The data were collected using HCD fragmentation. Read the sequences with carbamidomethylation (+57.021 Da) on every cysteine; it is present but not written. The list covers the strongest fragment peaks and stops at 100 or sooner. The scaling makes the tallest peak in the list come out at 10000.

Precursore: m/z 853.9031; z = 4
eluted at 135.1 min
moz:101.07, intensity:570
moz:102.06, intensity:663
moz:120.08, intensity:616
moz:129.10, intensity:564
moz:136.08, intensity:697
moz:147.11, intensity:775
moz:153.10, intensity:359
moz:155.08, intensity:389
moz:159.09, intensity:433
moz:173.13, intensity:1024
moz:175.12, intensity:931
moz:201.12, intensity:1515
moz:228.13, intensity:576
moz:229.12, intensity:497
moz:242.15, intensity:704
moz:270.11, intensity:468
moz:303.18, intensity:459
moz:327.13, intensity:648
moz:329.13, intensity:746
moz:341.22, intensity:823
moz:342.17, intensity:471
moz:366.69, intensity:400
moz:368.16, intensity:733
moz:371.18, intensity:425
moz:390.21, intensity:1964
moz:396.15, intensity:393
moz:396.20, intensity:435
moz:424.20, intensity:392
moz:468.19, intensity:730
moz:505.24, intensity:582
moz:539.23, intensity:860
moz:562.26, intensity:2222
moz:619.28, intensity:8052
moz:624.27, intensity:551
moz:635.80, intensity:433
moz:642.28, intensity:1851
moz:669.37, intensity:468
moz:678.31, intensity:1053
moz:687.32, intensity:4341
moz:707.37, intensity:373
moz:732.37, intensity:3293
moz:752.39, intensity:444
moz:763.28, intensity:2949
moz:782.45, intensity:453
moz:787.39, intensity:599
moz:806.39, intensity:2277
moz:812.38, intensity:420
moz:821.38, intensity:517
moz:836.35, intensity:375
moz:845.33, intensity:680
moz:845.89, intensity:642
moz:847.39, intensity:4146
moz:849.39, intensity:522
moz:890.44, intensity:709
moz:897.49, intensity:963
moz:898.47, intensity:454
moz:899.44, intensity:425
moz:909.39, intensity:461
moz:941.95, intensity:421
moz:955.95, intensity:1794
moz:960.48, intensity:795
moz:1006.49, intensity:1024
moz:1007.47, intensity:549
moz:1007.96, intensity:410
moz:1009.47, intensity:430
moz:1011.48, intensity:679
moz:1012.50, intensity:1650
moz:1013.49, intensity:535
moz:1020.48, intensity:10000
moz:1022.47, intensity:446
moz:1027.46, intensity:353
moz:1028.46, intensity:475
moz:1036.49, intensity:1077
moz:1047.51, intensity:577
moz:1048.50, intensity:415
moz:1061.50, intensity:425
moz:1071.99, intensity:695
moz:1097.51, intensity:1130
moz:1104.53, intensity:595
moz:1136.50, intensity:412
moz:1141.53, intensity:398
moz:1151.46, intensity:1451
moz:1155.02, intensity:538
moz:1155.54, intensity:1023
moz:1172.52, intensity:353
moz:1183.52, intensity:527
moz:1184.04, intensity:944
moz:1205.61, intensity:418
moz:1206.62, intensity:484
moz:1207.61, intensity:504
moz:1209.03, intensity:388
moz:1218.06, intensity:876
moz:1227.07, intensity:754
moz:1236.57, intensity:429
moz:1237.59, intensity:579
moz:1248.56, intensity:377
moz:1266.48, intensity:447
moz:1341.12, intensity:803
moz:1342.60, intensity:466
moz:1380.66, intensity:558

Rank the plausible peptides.
ERLQAALDDEEAGGRPAMEPGN[Deamidated]GSLDLGGDSAGR
Conf.: almost certain, 99%

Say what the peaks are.
101.07 -> immonium Q, 102.06 -> a1, 155.08 -> internal-PG, 173.13 -> internal-SL-CO, 175.12 -> y1, 201.12 -> internal-SL, 228.13 -> internal-LGG, 229.12 -> internal-LD, 242.15 -> internal-LQ, 270.11 -> internal-PGN[Deamidated], 303.18 -> y3, 327.13 -> internal-PGN[Deamidated]G, 366.69 -> y8++, 390.21 -> y4, 424.20 -> y9++, 505.24 -> y5, 562.26 -> y6, 619.28 -> y7, 635.80 -> b11++, 669.37 -> b6, 678.31 -> y15-H2O++, 687.32 -> y15++, 732.37 -> y8, 782.45 -> b7, 806.39 -> b15++, 845.89 -> b16-H2O++, 847.39 -> y9, 849.39 -> parent-H2O++++, 890.44 -> b17++, 897.49 -> b8, 955.95 -> b18++, 960.48 -> y10, 1007.96 -> y21++, 1011.48 -> b19-H2O++, 1012.50 -> b9, 1020.48 -> b19++, 1027.46 -> y22-H2O++, 1036.49 -> y22++, 1047.51 -> y11, 1071.99 -> y23++, 1097.51 -> b21++, 1104.53 -> y12, 1136.50 -> y24++, 1141.53 -> b10, 1155.02 -> b22++, 1183.52 -> b23++, 1218.06 -> b24-H2O++, 1227.07 -> b24++, 1341.12 -> b26++, 1380.66 -> b13-H2O

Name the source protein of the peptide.
Heterogeneous nuclear ribonucleoprotein U (HNRNPU, Q00839), residues 36 to 69.

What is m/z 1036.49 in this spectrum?
m/z 1036.49 is due to y22++, that is, the last 22 residues (GGRPAMEPGNGSLDLGGDSAGR), charge 2+.

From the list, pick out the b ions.
b6, b7, b8, b9, b10, b11, b15, b17, b18, b19, b21, b22, b23, b24 and b26.